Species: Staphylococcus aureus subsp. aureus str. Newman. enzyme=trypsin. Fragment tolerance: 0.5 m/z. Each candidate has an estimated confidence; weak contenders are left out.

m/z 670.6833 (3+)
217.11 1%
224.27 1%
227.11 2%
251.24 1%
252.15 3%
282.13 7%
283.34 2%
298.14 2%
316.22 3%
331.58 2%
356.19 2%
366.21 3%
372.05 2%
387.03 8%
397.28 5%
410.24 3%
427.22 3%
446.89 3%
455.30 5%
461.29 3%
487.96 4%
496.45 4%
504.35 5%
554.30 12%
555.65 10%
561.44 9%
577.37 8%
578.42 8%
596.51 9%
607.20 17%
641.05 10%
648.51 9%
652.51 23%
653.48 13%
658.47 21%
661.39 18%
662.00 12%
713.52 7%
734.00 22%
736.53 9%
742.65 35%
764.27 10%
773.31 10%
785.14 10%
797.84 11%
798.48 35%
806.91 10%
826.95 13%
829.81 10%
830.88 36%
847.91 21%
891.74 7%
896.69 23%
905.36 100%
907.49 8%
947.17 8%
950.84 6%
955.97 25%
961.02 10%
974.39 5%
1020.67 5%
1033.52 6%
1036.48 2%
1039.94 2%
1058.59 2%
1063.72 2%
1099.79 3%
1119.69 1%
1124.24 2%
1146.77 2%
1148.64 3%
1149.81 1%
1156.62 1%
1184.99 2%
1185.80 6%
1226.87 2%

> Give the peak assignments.
y5 at 555.65, y9^2+ at 487.96, y14^2+ at 734.00, y15^2+ at 798.48, y17^2+ at 905.36, b3 at 316.22, b8 at 829.81, b15^2+ at 785.14, y17-18^2+ at 896.69

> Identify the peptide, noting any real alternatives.
VTDVEGEVAK(+8.01)FNSAIEASK(+8.01)
Match confidence: near certain, 99%
Competing matches: nothing close

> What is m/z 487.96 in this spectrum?
What appears at m/z 487.96 is y9^2+, namely the last 9 residues (FNSAIEASK), charge 2+.